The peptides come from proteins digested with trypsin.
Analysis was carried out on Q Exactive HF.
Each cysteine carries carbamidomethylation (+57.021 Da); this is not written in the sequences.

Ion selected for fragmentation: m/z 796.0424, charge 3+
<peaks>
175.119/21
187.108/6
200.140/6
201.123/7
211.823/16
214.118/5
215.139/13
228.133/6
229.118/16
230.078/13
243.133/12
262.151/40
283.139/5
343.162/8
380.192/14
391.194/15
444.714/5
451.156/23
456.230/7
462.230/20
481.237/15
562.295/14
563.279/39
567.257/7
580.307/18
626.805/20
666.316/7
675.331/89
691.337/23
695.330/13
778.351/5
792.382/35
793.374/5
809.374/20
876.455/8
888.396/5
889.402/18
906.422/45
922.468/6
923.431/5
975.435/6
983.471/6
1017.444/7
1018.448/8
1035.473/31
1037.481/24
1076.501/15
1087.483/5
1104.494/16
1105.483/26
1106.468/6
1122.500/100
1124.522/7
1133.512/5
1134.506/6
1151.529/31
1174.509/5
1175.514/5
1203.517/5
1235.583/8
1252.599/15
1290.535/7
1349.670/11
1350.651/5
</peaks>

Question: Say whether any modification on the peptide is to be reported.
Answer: Yes: deamidation on N6.

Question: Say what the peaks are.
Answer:
mz,ion
175.12,y1
200.14,int. NL-CO
201.12,int. TV
215.14,a2
228.13,int. NL
229.12,int. LD
230.08,int. N[+0.9840]N
243.13,b2
262.15,y2
343.16,int. N[+0.9840]NL
380.19,b3
391.19,y3
444.71,y8-H2O++
462.23,y4
481.24,b4
562.30,b5-H2O
563.28,y5
567.26,b10-H2O++
580.31,b5
666.32,y12-H2O++
675.33,y12++
691.34,y6
695.33,b6
792.38,y7
793.37,y7 iso1
809.37,b7
888.40,y8-H2O
889.40,y8-NH3
906.42,y8
922.47,b8
1017.44,y9-H2O
1018.45,y9-NH3
1035.47,y9
1037.48,b9
1104.49,y10-H2O
1105.48,y10-NH3
1106.47,y10-NH3 iso1
1122.50,y10
1133.51,b10-H2O
1134.51,b10-NH3
1151.53,b10
1235.58,y11

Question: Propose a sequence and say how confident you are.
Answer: LEHTVN[+0.9840]NLDNISENTQTAESR
Confidence: 0.85
Competing matches: LEHTVNN[+0.9840]LDNISENTQTAESR - 0.15
The peaks do not settle the modification site.

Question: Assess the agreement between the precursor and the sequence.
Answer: The theoretical m/z is 796.0421, which gives an error of +0.4 ppm.

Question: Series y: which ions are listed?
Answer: y1, y2, y3, y4, y5, y6, y7, y8, y9, y10, y11 and y12.